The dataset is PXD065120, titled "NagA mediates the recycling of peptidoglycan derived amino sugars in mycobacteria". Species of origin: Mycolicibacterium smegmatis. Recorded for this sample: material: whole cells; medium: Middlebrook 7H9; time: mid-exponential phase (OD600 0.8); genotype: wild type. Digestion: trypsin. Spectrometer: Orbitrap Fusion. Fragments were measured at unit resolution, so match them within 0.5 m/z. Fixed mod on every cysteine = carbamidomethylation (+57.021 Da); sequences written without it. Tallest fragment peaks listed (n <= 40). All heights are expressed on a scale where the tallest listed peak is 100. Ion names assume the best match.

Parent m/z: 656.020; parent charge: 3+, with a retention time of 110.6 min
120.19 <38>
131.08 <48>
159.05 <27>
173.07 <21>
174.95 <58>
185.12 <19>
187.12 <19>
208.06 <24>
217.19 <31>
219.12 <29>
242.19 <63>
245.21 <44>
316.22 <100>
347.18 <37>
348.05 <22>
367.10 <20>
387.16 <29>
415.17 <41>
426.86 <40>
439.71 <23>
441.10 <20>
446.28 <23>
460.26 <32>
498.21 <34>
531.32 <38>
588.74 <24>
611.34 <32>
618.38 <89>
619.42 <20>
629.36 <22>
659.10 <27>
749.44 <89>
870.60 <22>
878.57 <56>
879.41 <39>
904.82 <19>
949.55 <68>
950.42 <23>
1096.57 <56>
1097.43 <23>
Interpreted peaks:
mz,ion
120.19,F immonium
174.95,y(1)+
242.19,b(2)+
347.18,y(3)+
439.71,y(8)++
460.26,y(4)+
531.32,y(5)+
618.38,y(6)+
619.42,y(6)+ iso1
749.44,y(7)+
870.60,b(8)+
878.57,y(8)+
879.41,y(8)+ iso1
949.55,y(9)+
950.42,y(9)+ iso1
1096.57,y(10)+
1097.43,y(10)+ iso1
Top candidate: LQPFAVTIFAEMSALATR [high]
Mods: none
Share of listed intensity explained: 52%
Cleavages seen: 10 of 17
Observed mass: 1965.038 Da
Order not fixed by the main ion series: L1-Q2, P3-I8, A16-T17